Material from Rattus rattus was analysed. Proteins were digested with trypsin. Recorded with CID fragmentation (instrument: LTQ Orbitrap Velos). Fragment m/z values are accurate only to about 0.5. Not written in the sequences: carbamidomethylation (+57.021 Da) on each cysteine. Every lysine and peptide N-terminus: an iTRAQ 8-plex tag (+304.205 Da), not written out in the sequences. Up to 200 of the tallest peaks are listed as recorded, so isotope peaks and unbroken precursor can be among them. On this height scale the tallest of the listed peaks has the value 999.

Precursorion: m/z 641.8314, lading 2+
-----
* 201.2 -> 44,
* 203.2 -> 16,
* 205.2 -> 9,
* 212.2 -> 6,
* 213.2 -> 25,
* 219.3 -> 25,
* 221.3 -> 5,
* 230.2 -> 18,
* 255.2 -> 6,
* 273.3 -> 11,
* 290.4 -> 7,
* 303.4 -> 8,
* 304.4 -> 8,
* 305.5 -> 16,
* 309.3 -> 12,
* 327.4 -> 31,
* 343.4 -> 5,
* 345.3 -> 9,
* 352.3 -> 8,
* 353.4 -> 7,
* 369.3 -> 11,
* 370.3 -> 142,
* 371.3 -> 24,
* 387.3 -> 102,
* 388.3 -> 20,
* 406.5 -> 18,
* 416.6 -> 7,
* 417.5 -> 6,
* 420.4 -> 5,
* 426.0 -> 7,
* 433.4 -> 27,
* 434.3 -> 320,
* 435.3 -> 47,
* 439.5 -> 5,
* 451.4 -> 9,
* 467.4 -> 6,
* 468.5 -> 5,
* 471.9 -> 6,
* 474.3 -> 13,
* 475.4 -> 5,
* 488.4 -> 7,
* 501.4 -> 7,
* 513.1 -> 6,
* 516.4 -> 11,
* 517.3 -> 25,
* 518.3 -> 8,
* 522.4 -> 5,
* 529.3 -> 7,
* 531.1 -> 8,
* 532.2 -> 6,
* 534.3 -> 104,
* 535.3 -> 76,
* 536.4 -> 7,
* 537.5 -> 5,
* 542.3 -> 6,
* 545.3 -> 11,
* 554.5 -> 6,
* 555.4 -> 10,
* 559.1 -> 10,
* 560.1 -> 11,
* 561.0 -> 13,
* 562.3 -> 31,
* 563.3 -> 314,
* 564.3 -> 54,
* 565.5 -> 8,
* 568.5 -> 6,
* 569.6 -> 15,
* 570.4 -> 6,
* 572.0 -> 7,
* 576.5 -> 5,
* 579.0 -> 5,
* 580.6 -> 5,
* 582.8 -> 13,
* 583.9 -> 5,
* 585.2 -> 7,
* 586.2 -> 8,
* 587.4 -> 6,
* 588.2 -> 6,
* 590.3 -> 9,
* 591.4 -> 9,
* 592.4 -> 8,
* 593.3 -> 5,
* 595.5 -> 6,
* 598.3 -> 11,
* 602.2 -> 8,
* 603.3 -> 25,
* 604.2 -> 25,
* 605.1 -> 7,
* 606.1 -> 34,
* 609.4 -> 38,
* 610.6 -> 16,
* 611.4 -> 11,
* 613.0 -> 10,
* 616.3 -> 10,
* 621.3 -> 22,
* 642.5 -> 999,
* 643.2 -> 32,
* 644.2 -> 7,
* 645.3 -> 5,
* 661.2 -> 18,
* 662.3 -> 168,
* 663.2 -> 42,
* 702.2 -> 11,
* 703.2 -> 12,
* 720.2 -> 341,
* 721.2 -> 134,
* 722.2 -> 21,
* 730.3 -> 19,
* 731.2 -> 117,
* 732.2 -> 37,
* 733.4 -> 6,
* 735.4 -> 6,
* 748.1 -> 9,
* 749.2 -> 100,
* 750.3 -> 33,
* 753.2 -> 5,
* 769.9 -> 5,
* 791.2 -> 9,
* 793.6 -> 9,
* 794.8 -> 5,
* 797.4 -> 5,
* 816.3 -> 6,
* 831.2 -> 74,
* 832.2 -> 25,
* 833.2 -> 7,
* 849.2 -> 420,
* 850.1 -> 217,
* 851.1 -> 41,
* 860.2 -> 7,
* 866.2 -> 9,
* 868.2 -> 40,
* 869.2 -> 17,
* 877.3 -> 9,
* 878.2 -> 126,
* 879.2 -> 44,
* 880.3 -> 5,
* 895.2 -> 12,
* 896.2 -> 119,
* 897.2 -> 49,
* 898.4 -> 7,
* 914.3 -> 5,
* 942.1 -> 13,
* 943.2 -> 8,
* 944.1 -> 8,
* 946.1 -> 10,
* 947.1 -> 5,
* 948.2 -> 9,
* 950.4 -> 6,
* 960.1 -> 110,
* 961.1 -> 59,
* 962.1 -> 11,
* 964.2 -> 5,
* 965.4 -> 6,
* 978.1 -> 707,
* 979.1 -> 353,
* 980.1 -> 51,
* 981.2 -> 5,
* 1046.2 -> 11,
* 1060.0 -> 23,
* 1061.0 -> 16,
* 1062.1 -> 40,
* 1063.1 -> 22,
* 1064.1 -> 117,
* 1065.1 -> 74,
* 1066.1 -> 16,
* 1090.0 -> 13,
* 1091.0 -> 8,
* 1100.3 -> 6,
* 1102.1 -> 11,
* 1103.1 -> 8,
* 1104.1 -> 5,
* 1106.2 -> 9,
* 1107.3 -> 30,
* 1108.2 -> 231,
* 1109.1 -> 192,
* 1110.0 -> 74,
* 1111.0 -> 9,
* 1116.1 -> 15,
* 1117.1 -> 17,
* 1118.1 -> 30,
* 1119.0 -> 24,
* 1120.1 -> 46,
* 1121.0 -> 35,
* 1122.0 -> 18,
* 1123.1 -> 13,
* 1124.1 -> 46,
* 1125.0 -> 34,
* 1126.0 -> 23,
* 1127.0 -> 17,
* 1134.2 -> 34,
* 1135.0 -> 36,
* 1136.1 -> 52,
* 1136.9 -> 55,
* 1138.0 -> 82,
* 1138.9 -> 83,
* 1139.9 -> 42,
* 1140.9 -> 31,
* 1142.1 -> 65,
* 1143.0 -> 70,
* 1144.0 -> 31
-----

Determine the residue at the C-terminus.
Residue: arginine (R).

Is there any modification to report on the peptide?
No, none to report.

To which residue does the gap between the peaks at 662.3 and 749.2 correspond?
The spacing of 86.9 matches serine (S), whose residue mass is 87.0.

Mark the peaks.
387.3 → y3+
534.3 → y4+
621.3 → y5+
720.2 → y6+
849.2 → y7+
434.3 → b1+
563.3 → b2+
662.3 → b3+
749.2 → b4+
896.2 → b5+
1108.2 → b7+
831.2 → y7-H2O+
731.2 → b4-H2O+
878.2 → b5-H2O+
388.3 → y3+ M+1
435.3 → b1+ M+1
564.3 → b2+ M+1
663.2 → b3+ M+1
721.2 → y6+ M+1
732.2 → b4-H2O+ M+1
750.3 → b4+ M+1
850.1 → y7+ M+1
879.2 → b5-H2O+ M+1
897.2 → b5+ M+1
1109.1 → b7+ M+1

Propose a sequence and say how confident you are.
EEVSFPDR
Chance of being right: 0.99

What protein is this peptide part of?
Secretogranin-1 (Chgb, O35314, Rattus norvegicus), residues 492 to 499.

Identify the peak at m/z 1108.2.
You are looking at b7+ at m/z 1108.2, which corresponds to the first 7 residues (EEVSFPD), charge 1+.